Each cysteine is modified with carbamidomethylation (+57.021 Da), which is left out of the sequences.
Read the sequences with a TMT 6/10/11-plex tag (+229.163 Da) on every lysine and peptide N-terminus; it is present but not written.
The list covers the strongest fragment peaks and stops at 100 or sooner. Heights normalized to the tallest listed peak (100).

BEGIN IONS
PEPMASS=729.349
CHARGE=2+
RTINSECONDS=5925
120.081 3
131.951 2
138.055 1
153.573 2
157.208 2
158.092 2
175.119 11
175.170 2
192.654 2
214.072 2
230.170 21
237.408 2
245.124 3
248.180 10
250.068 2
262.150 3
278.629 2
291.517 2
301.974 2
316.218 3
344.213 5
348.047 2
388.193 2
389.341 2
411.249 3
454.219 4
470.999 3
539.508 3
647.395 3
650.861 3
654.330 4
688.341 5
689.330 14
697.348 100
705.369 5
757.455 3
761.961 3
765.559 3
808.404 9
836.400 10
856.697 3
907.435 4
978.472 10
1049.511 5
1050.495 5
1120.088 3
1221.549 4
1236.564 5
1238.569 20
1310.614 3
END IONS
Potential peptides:
* NSEEFAAAM(+15.99)SR (99%)
Modified residues: oxidation on M9
Formula: C57[13C]4H97N16[15N]O22S
Backbone bonds with an ion: 8 of 10
Protein: Apolipoprotein B-100 (APOB, P04114)
Residues: 118-128
Protein's organism: Homo sapiens
Observed mass: 1456.683 Da
Marked peaks: 120.081: imm. F, 158.092: y1-NH3, 175.119: y1, 230.170: whole tag, 245.124: y2-NH3, 262.150: y2, 316.218: a1, 344.213: b1, 689.330: b4, 697.348: prec-CH4SO^2+, 705.369: y7-CH4SO, 808.404: a5, 836.400: b5, 907.435: b6, 978.472: b7, 1049.511: b8

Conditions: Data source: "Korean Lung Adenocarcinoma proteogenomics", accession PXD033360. The biological material was derived from Homo sapiens. Experimental condition: material: lung tissue; clinical group: never-smoker lung adenocarcinoma without EGFR or ALK alteration; extract: tryptic peptides, high-pH reversed-phase fraction, global proteome; fraction: 14. Digestion enzyme: trypsin. Fragment spectra were generated by HCD and measured on Q Exactive.